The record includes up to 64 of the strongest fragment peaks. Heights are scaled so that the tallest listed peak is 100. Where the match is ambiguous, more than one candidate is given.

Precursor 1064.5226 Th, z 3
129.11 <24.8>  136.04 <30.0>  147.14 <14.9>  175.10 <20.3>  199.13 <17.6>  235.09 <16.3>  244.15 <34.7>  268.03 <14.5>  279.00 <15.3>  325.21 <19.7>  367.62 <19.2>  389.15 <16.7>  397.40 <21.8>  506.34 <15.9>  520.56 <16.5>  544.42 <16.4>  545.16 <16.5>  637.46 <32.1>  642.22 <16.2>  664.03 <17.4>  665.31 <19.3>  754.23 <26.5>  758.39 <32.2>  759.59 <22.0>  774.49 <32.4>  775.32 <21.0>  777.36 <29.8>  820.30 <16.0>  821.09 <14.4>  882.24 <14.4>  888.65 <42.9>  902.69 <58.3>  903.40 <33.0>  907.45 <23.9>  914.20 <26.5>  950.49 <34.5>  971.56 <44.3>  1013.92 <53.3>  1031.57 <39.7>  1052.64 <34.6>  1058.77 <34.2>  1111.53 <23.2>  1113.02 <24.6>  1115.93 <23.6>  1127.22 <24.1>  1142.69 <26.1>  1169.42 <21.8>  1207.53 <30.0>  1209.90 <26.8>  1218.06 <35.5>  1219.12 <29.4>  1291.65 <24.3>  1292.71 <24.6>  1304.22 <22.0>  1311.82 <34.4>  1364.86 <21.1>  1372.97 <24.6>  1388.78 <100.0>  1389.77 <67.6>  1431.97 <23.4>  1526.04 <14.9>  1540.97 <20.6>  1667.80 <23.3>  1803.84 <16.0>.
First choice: YDRQPDYLDATGGTLHPYQLEGLNWLR 0.90
Modifications: none; Precursor error: -0.4 ppm; Bonds covered: 8 of 26; Observed mass: 3190.546 Da; Residues whose order the peaks leave open: Y1-D2, R3-D9, A10-T14, Y18-E21, G22-L26
Fragment matches: 175.10 -> y1 | 758.39 -> y6 | 1291.65 -> y10 | 1388.78 -> y11 | 1526.04 -> y12 | 820.30 -> y13^2 | 1013.92 -> y18^2 | 279.00 -> b2 | 777.36 -> b14^2 | 1803.84 -> b16 | 902.69 -> b16^2 | 1218.06 -> b21^2 | 1111.53 -> y9-17 | 545.16 -> b4-18 | 642.22 -> b5-18 | 1058.77 -> precursor-18^3 | 136.04 -> imm Y | 1292.71 -> y10 isotope | 1389.77 -> y11 isotope

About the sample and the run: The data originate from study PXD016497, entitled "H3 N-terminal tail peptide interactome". The sample is from Xenopus laevis. Sample details: material: egg extract; extract: biotinylated H3.3 N-terminal tail peptide pull-down, streptavidin beads. The protein sample was treated with trypsin for digestion. Acquisition: HCD on Orbitrap Fusion. MS2 resolution: low (0.5 m/z tolerance).